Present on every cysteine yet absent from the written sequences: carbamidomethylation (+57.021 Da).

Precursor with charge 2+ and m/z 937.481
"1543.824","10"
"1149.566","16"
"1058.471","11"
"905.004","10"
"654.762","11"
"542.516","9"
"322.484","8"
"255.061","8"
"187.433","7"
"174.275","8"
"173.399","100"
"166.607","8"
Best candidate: DQSPLALFYNTAMFKK - 60%
Annotation:
1543.824 y13+
1149.566 b10+

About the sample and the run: Taxon: Ferrimicrobium acidiphilum DSM 19497. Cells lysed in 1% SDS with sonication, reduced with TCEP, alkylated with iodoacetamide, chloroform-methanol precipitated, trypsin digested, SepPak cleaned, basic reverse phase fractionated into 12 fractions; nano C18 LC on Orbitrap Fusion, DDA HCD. Experimental condition: run type: fraction series; strain: DSM 19497; material: cells; fraction: basic reverse phase fraction 06. The peptides come from proteins digested with trypsin. Spectra were acquired by HCD fragmentation; the instrument was Orbitrap Fusion.